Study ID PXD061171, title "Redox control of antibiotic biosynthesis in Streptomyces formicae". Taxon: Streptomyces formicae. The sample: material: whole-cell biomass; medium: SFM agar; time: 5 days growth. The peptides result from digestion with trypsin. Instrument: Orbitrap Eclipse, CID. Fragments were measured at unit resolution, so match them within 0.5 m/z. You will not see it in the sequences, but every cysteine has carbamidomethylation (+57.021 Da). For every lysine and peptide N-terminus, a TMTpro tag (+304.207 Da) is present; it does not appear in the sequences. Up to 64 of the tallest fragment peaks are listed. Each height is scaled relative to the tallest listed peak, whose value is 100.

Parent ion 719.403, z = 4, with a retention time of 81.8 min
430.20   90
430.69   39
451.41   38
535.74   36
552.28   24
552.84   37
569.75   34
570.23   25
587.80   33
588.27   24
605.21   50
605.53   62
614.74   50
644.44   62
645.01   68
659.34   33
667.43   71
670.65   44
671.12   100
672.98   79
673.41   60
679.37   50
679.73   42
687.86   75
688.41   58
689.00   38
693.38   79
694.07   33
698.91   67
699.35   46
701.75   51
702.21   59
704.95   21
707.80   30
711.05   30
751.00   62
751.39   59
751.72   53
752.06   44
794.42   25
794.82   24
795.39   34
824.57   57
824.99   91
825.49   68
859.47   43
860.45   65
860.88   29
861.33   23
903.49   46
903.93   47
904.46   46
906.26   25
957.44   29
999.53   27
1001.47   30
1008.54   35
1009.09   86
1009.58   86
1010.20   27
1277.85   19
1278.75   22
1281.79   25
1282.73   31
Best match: AHACDPLSAFGGVIAVNRPVSK (99%)
Modified residues: only the fixed ones
Calculated mass: 2873.5831 Da
Explained intensity: 24%
Source protein: Bifunctional purine biosynthesis protein PurH (purH, A0A291QEP5)
Position in protein: 300-321
Neutral mass: 2873.583 Da
Order not shown by the fragments: A1-C4, P6-L7, G11-V13, V16-S21
What each peak is:
  451.41 y1
  552.28 y7(2+)
  588.27 y8(2+)
  672.98 y17(3+)
  687.86 b10(2+)
  711.05 y18(3+)
  751.00 y12(2+)
  794.42 b13(2+)
  824.99 y13(2+)
  859.47 b5
  860.45 y14(2+)
  903.93 y15(2+)
  999.53 y17-H2O(2+)
  1009.09 y17(2+)